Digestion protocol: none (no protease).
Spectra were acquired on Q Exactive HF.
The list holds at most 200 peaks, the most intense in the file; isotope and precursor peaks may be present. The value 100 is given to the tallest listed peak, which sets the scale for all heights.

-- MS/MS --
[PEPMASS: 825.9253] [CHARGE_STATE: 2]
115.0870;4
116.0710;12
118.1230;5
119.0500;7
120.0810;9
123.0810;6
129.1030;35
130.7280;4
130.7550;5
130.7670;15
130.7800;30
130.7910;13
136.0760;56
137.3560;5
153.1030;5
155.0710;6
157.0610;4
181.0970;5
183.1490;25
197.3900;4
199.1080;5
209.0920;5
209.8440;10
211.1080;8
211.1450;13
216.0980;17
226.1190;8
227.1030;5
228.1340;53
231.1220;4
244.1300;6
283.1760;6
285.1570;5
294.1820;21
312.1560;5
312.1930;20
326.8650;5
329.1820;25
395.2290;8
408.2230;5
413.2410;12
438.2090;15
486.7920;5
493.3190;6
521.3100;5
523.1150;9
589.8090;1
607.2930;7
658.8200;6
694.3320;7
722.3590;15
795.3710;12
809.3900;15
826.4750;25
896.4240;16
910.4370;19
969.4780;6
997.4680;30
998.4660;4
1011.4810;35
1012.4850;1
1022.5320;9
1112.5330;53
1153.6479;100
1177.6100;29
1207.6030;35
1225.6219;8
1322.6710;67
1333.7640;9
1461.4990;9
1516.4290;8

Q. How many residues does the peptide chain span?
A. Number of residues: 16.

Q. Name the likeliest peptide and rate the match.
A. INTPLTTTSGNLHGQP (prob. 99%)

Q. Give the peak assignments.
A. 116.07 y1 | 244.13 y2 | 438.21 y4 | 722.36 y7 | 809.39 y8 | 910.44 y9 | 1011.48 y10 | 1112.53 y11 | 1225.62 y12 | 1322.67 y13 | 228.13 b2 | 329.18 b3 | 226.12 y2-H2O | 227.10 y2-NH3 | 1207.60 y12-H2O | 211.11 b2-NH3 | 312.16 b3-NH3 | 408.22 b4-H2O | 521.31 b5-H2O | 285.16 int(GNL) | 294.18 int(TPL-H2O) | 312.19 int(TPL) | 413.24 int(TPLT) | 1012.49 y10 isotope